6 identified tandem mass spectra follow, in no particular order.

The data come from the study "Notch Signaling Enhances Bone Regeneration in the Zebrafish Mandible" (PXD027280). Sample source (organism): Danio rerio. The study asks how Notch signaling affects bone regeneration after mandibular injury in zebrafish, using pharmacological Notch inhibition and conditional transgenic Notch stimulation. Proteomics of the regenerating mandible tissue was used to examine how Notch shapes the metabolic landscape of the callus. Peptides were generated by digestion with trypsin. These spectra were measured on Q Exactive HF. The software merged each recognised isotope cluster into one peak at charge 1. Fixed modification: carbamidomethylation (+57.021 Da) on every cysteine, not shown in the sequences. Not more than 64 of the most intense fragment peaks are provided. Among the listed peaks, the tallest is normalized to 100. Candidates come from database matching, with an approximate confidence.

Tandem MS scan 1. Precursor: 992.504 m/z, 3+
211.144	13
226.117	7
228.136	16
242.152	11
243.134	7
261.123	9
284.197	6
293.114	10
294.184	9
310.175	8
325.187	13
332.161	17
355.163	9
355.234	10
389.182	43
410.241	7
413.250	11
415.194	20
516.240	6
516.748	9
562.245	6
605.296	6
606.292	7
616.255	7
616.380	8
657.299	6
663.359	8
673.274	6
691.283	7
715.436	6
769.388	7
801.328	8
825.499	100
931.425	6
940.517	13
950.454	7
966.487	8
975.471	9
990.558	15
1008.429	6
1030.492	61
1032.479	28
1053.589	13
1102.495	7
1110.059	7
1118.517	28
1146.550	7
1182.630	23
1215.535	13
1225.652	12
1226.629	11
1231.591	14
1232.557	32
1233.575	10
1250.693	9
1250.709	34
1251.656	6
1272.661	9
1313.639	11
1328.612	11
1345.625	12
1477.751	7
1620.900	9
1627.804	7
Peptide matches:
- LGLALNFSVFYYEILNSPEQACDLAK | 90%
Share of listed intensity explained: 14%; Bonds covered: 7 of 25; Precursor neutral mass: 2974.490 Da
Annotation:
211.144	13	unknown
226.117	7	unknown
228.136	16	unknown
242.152	11	unknown
243.134	7	unknown
261.123	9	unknown
284.197	6	b3
293.114	10	unknown
294.184	9	unknown
310.175	8	unknown
325.187	13	unknown
332.161	17	unknown
355.163	9	unknown
355.234	10	b4
389.182	43	unknown
410.241	7	unknown
413.250	11	unknown
415.194	20	unknown
516.240	6	y9^2
516.748	9	unknown
562.245	6	unknown
605.296	6	unknown
606.292	7	y5
616.255	7	unknown
616.380	8	unknown
657.299	6	unknown
663.359	8	unknown
673.274	6	unknown
691.283	7	unknown
715.436	6	unknown
769.388	7	unknown
801.328	8	unknown
825.499	100	unknown
931.425	6	unknown
940.517	13	unknown
950.454	7	unknown
966.487	8	unknown
975.471	9	unknown
990.558	15	unknown
1008.429	6	unknown
1030.492	61	unknown
1032.479	28	unknown
1053.589	13	unknown
1102.495	7	unknown
1110.059	7	unknown
1118.517	28	y10
1146.550	7	unknown
1182.630	23	unknown
1215.535	13	y11-NH3
1225.652	12	b11
1226.629	11	unknown
1231.591	14	unknown
1232.557	32	y11
1233.575	10	unknown
1250.693	9	unknown
1250.709	34	unknown
1251.656	6	unknown
1272.661	9	unknown
1313.639	11	unknown
1328.612	11	y12-NH3
1345.625	12	unknown
1477.751	7	unknown
1620.900	9	unknown
1627.804	7	unknown

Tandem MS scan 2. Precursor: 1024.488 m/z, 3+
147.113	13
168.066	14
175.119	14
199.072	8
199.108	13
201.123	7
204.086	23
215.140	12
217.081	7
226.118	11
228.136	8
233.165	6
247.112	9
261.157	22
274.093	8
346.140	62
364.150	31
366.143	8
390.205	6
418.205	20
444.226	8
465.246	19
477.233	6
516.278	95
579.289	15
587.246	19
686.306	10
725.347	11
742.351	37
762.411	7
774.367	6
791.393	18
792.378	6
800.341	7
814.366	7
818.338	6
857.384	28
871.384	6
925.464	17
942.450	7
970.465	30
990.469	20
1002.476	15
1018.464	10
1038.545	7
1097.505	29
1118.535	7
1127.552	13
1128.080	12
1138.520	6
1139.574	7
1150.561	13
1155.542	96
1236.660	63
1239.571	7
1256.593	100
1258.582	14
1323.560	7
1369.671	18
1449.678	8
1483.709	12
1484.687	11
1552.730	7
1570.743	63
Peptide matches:
- MDATANDVPPNYDVQGFPTIYFVPSGQK | 90%
Share of listed intensity explained: 20%; Bonds covered: 7 of 27; Precursor neutral mass: 3070.442 Da
Annotation:
147.113	13	y1
168.066	14	unknown
175.119	14	unknown
199.072	8	unknown
199.108	13	unknown
201.123	7	unknown
204.086	23	unknown
215.140	12	unknown
217.081	7	unknown
226.118	11	unknown
228.136	8	unknown
233.165	6	unknown
247.112	9	unknown
261.157	22	unknown
274.093	8	unknown
346.140	62	unknown
364.150	31	unknown
366.143	8	unknown
390.205	6	unknown
418.205	20	unknown
444.226	8	unknown
465.246	19	unknown
477.233	6	unknown
516.278	95	y5
579.289	15	unknown
587.246	19	unknown
686.306	10	unknown
725.347	11	unknown
742.351	37	unknown
762.411	7	y7
774.367	6	unknown
791.393	18	unknown
792.378	6	unknown
800.341	7	unknown
814.366	7	unknown
818.338	6	b8
857.384	28	unknown
871.384	6	unknown
925.464	17	y8
942.450	7	unknown
970.465	30	unknown
990.469	20	unknown
1002.476	15	unknown
1018.464	10	parent-H2O^3
1038.545	7	y9
1097.505	29	unknown
1118.535	7	y20-H2O^2
1127.552	13	y20^2
1128.080	12	unknown
1138.520	6	unknown
1139.574	7	unknown
1150.561	13	unknown
1155.542	96	unknown
1236.660	63	y11
1239.571	7	unknown
1256.593	100	unknown
1258.582	14	unknown
1323.560	7	unknown
1369.671	18	unknown
1449.678	8	unknown
1483.709	12	unknown
1484.687	11	unknown
1552.730	7	unknown
1570.743	63	unknown

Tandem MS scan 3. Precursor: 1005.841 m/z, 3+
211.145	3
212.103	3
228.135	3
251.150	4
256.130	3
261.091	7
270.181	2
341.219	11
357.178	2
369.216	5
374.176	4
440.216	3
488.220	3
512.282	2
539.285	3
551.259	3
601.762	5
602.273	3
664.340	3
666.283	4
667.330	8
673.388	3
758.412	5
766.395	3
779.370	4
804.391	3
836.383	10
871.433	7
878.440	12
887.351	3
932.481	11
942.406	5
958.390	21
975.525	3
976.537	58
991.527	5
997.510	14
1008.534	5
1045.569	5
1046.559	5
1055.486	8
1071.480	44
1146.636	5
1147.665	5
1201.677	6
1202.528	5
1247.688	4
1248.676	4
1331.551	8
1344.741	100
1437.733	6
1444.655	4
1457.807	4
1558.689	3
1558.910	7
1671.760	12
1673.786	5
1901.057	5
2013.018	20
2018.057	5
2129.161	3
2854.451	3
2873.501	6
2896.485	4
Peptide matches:
- HLESM(+15.99)SDAAIMELNLPTGIPIVYELDK | 99%
Share of listed intensity explained: 64%; Bonds covered: 14 of 26; Precursor neutral mass: 3014.501 Da
Annotation:
211.145	3	internal LP
212.103	3	unknown
228.135	3	internal LN
251.150	4	b2
256.130	3	internal PTG
261.091	7	internal ME
270.181	2	unknown
341.219	11	internal LNL
357.178	2	internal ELN
369.216	5	internal LPTG
374.176	4	internal IME
440.216	3	unknown
488.220	3	internal MELN
512.282	2	unknown
539.285	3	unknown
551.259	3	unknown
601.762	5	b11^2
602.273	3	unknown
664.340	3	unknown
666.283	4	b12^2
667.330	8	y5
673.388	3	unknown
758.412	5	unknown
766.395	3	y6
779.370	4	unknown
804.391	3	unknown
836.383	10	b15^2
871.433	7	unknown
878.440	12	unknown
887.351	3	b8
932.481	11	unknown
942.406	5	unknown
958.390	21	b9
975.525	3	unknown
976.537	58	y8
991.527	5	unknown
997.510	14	unknown
1008.534	5	unknown
1045.569	5	unknown
1046.559	5	unknown
1055.486	8	unknown
1071.480	44	b10
1146.636	5	y10
1147.665	5	unknown
1201.677	6	unknown
1202.528	5	b11
1247.688	4	y11
1248.676	4	unknown
1331.551	8	b12
1344.741	100	y12
1437.733	6	unknown
1444.655	4	b13
1457.807	4	y13
1558.689	3	b14
1558.910	7	unknown
1671.760	12	b15
1673.786	5	unknown
1901.057	5	unknown
2013.018	20	unknown
2018.057	5	unknown
2129.161	3	y19
2854.451	3	unknown
2873.501	6	unknown
2896.485	4	unknown

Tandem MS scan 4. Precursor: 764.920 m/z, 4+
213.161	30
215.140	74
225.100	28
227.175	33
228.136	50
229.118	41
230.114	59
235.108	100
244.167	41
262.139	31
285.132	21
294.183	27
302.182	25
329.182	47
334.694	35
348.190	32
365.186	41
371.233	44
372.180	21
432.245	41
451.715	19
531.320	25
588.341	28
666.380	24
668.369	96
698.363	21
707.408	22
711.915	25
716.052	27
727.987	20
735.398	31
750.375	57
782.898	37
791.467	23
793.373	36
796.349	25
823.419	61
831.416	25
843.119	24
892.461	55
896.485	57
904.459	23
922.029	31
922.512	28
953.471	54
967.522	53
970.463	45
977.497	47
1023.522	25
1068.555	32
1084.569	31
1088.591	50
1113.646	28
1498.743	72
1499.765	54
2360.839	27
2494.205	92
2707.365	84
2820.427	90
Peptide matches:
- ILSHNILVTLAVHFPADFTAEVHVAVDK | 90%
Share of listed intensity explained: 23%; Bonds covered: 11 of 27; Precursor neutral mass: 3055.651 Da
Annotation:
213.161	30	unknown
215.140	74	unknown
225.100	28	unknown
227.175	33	b2
228.136	50	unknown
229.118	41	unknown
230.114	59	unknown
235.108	100	unknown
244.167	41	unknown
262.139	31	y2
285.132	21	unknown
294.183	27	unknown
302.182	25	unknown
329.182	47	unknown
334.694	35	y6^2
348.190	32	unknown
365.186	41	unknown
371.233	44	unknown
372.180	21	unknown
432.245	41	y4
451.715	19	unknown
531.320	25	y5
588.341	28	unknown
666.380	24	unknown
668.369	96	y6
698.363	21	unknown
707.408	22	unknown
711.915	25	unknown
716.052	27	unknown
727.987	20	unknown
735.398	31	unknown
750.375	57	unknown
782.898	37	unknown
791.467	23	b7
793.373	36	unknown
796.349	25	unknown
823.419	61	y15^2
831.416	25	unknown
843.119	24	unknown
892.461	55	unknown
896.485	57	y8
904.459	23	unknown
922.029	31	unknown
922.512	28	unknown
953.471	54	unknown
967.522	53	y9
970.463	45	unknown
977.497	47	unknown
1023.522	25	unknown
1068.555	32	y10
1084.569	31	unknown
1088.591	50	unknown
1113.646	28	unknown
1498.743	72	y14
1499.765	54	unknown
2360.839	27	unknown
2494.205	92	unknown
2707.365	84	unknown
2820.427	90	unknown

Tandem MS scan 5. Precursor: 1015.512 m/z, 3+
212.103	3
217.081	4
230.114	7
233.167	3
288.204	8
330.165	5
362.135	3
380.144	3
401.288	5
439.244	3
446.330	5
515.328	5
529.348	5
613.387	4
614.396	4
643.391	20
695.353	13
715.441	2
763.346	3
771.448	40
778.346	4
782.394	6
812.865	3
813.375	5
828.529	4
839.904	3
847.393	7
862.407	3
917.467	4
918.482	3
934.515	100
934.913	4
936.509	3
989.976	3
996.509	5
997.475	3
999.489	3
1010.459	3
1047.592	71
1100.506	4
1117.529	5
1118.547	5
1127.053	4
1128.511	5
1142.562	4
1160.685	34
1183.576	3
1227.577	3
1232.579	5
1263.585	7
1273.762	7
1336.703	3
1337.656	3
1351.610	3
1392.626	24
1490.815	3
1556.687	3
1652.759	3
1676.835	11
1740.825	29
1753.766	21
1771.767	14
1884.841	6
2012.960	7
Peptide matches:
- TQQTSPDKVDYEYSELLLYQNQLLR | 99%
Share of listed intensity explained: 67%; Bonds covered: 14 of 24; Precursor neutral mass: 3043.514 Da
Annotation:
212.103	3	b2-H2O
217.081	4	internal SE
230.114	7	b2
233.167	3	unknown
288.204	8	y2
330.165	5	internal SEL
362.135	3	internal EYS-H2O
380.144	3	internal EYS
401.288	5	y3
439.244	3	unknown
446.330	5	unknown
515.328	5	unknown
529.348	5	y4
613.387	4	unknown
614.396	4	unknown
643.391	20	y5
695.353	13	unknown
715.441	2	unknown
763.346	3	unknown
771.448	40	y6
778.346	4	b13^2
782.394	6	unknown
812.865	3	b14-H2O^2
813.375	5	unknown
828.529	4	unknown
839.904	3	unknown
847.393	7	unknown
862.407	3	unknown
917.467	4	unknown
918.482	3	unknown
934.515	100	y7
934.913	4	unknown
936.509	3	unknown
989.976	3	unknown
996.509	5	unknown
997.475	3	unknown
999.489	3	b17^2
1010.459	3	unknown
1047.592	71	y8
1100.506	4	b10
1117.529	5	unknown
1118.547	5	unknown
1127.053	4	unknown
1128.511	5	unknown
1142.562	4	unknown
1160.685	34	y9
1183.576	3	unknown
1227.577	3	unknown
1232.579	5	unknown
1263.585	7	b11
1273.762	7	y10
1336.703	3	unknown
1337.656	3	unknown
1351.610	3	unknown
1392.626	24	b12
1490.815	3	unknown
1556.687	3	unknown
1652.759	3	unknown
1676.835	11	unknown
1740.825	29	unknown
1753.766	21	b15-H2O
1771.767	14	b15
1884.841	6	b16
2012.960	7	unknown

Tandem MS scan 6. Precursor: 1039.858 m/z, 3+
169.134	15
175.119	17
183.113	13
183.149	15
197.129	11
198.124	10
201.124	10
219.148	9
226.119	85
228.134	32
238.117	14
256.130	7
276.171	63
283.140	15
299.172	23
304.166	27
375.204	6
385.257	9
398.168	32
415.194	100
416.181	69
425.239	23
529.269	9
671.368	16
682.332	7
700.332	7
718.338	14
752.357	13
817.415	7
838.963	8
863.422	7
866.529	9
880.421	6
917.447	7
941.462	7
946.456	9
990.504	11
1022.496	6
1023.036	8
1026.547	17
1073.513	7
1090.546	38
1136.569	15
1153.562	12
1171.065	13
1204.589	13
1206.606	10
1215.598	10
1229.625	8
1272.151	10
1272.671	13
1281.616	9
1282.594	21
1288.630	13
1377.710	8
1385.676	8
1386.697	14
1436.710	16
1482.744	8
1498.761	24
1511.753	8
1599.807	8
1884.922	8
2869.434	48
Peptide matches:
- AFADALEVIPMALAENSGLNPIQTM(+15.99)TEVR | 90%
Share of listed intensity explained: 12%; Bonds covered: 8 of 28; Precursor neutral mass: 3116.552 Da
Annotation:
169.134	15	unknown
175.119	17	y1
183.113	13	unknown
183.149	15	unknown
197.129	11	unknown
198.124	10	unknown
201.124	10	unknown
219.148	9	unknown
226.119	85	unknown
228.134	32	unknown
238.117	14	unknown
256.130	7	unknown
276.171	63	unknown
283.140	15	unknown
299.172	23	unknown
304.166	27	unknown
375.204	6	unknown
385.257	9	unknown
398.168	32	unknown
415.194	100	unknown
416.181	69	unknown
425.239	23	unknown
529.269	9	unknown
671.368	16	unknown
682.332	7	unknown
700.332	7	b7-H2O
718.338	14	b7
752.357	13	y6
817.415	7	b8
838.963	8	unknown
863.422	7	unknown
866.529	9	unknown
880.421	6	y7
917.447	7	unknown
941.462	7	unknown
946.456	9	unknown
990.504	11	unknown
1022.496	6	unknown
1023.036	8	unknown
1026.547	17	unknown
1073.513	7	y9-NH3
1090.546	38	y9
1136.569	15	unknown
1153.562	12	unknown
1171.065	13	unknown
1204.589	13	y10
1206.606	10	unknown
1215.598	10	unknown
1229.625	8	b12
1272.151	10	unknown
1272.671	13	unknown
1281.616	9	unknown
1282.594	21	unknown
1288.630	13	unknown
1377.710	8	unknown
1385.676	8	unknown
1386.697	14	unknown
1436.710	16	unknown
1482.744	8	unknown
1498.761	24	unknown
1511.753	8	unknown
1599.807	8	unknown
1884.922	8	unknown
2869.434	48	unknown